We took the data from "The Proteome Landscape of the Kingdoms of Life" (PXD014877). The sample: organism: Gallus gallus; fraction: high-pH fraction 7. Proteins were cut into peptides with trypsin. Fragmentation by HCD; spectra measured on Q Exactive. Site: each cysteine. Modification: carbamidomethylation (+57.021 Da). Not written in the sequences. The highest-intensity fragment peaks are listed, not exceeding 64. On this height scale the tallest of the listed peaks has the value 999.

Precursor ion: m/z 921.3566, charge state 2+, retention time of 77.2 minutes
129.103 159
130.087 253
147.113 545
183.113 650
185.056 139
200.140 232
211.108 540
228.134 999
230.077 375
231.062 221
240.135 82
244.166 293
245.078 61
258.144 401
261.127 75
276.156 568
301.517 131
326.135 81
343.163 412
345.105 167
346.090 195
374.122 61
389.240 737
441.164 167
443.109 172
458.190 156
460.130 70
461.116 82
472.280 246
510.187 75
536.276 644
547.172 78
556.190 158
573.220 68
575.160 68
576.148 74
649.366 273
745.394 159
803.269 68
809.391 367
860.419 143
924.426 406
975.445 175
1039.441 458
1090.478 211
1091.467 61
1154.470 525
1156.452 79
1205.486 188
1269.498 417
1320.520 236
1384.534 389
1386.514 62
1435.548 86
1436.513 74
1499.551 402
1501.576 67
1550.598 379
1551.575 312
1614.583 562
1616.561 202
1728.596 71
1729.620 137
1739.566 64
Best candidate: LNDDDDDDDCLM[Oxidation]IEK, very strong, 99%
Molecular formula: C71H112N18O35S2; Theoretical neutral mass: 1840.6979 Da; Precursor mass error: +0.4 ppm; Explained intensity: 78%; Cleavages seen: 13 of 14; Protein match: Structural maintenance of chromosomes flexible hinge domain-containing protein 1 (SMCHD1, A0A8V0X257); Protein positions: 447-461; Taxon: Gallus gallus; Order not shown by the fragments: L1-N2
Matched peaks:
129.103 159 y1-H2O
130.087 253 y1-NH3
147.113 545 y1
183.113 650 unknown
185.056 139 unknown
200.140 232 a2
211.108 540 b2-NH3
228.134 999 b2
230.077 375 internal-ND
231.062 221 internal-DD
240.135 82 unknown
244.166 293 unknown
245.078 61 unknown
258.144 401 y2-H2O
261.127 75 internal-LM[Oxidation]
276.156 568 y2
301.517 131 unknown
326.135 81 b3-NH3
343.163 412 b3
345.105 167 internal-NDD
346.090 195 internal-DDD
374.122 61 unknown
389.240 737 y3
441.164 167 b4-NH3
443.109 172 unknown
458.190 156 b4
460.130 70 internal-NDDD
461.116 82 internal-DDDD
472.280 246 y4-CH4SO
510.187 75 unknown
536.276 644 y4
547.172 78 unknown
556.190 158 b5-NH3
573.220 68 b5
575.160 68 unknown
576.148 74 unknown
649.366 273 y5
745.394 159 y6-CH4SO
803.269 68 b7
809.391 367 y6
860.419 143 y7-CH4SO
924.426 406 y7
975.445 175 y8-CH4SO
1039.441 458 y8
1090.478 211 y9-CH4SO
1091.467 61 unknown
1154.470 525 y9
1156.452 79 unknown
1205.486 188 unknown
1269.498 417 y10
1320.520 236 y11-CH4SO
1384.534 389 y11
1386.514 62 unknown
1435.548 86 y12-CH4SO
1436.513 74 unknown
1499.551 402 y12
1501.576 67 unknown
1550.598 379 unknown
1551.575 312 unknown
1614.583 562 y13
1616.561 202 unknown
1728.596 71 unknown
1729.620 137 unknown
1739.566 64 unknown